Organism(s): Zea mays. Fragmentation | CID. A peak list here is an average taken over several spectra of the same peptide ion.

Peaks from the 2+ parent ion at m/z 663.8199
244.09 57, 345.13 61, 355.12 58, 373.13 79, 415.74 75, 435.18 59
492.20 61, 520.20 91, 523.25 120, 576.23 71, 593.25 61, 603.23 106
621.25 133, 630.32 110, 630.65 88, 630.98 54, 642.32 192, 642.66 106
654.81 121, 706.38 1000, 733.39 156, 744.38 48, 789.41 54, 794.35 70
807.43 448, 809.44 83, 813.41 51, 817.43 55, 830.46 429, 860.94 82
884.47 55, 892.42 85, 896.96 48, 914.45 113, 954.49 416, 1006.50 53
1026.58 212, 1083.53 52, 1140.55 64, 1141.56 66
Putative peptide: ADGEFTPTSVFR - 90%
PTMs: none
Chemical formula: C59H87N15O20
Matched intensity: 56%
Annotated peaks: b3 at 244.09, a4 at 345.13, b4-18 at 355.12, b4 at 373.13, int(GEFT) at 435.18, a5 at 492.20, b5 at 520.20, a6 at 593.25, b6-18 at 603.23, b6 at 621.25, p-18(2+) at 654.81, y6 at 706.38, y7-18 at 789.41, y7 at 807.43, y8 at 954.49, y9 at 1083.53, y10 at 1140.55, y10 13C at 1141.56